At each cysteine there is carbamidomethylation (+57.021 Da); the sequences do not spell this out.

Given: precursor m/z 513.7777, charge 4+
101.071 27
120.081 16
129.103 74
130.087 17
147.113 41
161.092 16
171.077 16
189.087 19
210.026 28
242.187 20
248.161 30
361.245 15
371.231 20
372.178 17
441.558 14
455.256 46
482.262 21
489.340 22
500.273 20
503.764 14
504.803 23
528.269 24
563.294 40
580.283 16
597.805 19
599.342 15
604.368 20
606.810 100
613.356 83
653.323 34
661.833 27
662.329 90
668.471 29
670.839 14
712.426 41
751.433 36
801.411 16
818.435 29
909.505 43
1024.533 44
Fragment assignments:
* 147.113 = y1
* 248.161 = y2
* 361.245 = y3
* 489.340 = y4
* 604.368 = y5
* 751.433 = y6
* 909.505 = y8
* 455.256 = y8^2+
* 1024.533 = y9
* 563.294 = y10^2+
* 606.810 = y11^2+
* 670.839 = y12^2+
* 242.187 = b2
* 371.231 = b3
* 613.356 = b5
* 712.426 = b6
* 129.103 = y1-18
* 130.087 = y1-17
* 503.764 = y9-18^2+
* 597.805 = y11-18^2+
* 661.833 = y12-18^2+
* 662.329 = y12-17^2+
* 161.092 = int. ST-28
* 171.077 = int. ST-18
* 189.087 = int. ST
* 372.178 = int. ELE
* 500.273 = int. KELE
* 101.071 = immonium Q
* 120.081 = immonium F
What it could be:
- LKELEVQSTDGTFDKLTK | 99%
Modified residues: none
Molecular formula: C90H150N22O32
Calculated mass: 2051.0787 Da
Precursor mass error: +1.5 ppm
Intensity explained: 80%
Cleavages seen: 14 of 17
Precursor neutral mass: 2051.082 Da

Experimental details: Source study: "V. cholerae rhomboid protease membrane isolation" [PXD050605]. The analysed material came from Vibrio cholerae O1 biovar El Tor str. N16961. The sample: strain: N16961; material: membrane fraction; fraction: gel band 10. The protease used was trypsin. Which instrument? Orbitrap Fusion Lumos.